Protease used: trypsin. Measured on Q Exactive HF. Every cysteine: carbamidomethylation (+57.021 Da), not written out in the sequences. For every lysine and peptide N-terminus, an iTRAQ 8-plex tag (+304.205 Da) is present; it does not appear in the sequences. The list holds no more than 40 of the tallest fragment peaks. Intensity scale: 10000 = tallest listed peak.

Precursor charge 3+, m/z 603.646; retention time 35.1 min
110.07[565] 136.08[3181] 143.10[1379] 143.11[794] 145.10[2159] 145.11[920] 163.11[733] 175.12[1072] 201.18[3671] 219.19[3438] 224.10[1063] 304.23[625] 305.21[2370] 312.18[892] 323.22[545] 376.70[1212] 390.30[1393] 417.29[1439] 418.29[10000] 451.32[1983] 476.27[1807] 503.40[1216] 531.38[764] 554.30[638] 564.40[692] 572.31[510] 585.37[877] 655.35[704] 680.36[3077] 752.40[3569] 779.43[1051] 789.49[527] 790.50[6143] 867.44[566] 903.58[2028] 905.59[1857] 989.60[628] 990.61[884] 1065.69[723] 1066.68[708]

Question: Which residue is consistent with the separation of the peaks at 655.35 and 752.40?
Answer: Spacing 97.05 -> proline (P), residue mass 97.05.

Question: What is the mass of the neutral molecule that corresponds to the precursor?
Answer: That works out to 1807.916 Da: (m/z − 1.00728) × 3.

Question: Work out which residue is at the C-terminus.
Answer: Arginine [R].

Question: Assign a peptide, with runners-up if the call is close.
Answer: GNFGVYDPTEIHR
Match confidence: almost certain
Alternative assignments: n/a

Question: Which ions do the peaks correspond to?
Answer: 175.12 (y(1)), 312.18 (y(2)), 554.30 (y(4)), 655.35 (y(5)), 752.40 (y(6)), 376.70 (y(6)++), 867.44 (y(7)), 476.27 (b(2)), 680.36 (b(4)), 779.43 (b(5)), 110.07 (H immonium), 136.08 (Y immonium), 305.21 (cleaved tag)

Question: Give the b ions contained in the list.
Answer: b2, b4 and b5.

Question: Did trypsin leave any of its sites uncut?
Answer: There are none.

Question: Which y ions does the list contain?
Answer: y1, y2, y4, y5, y6 and y7.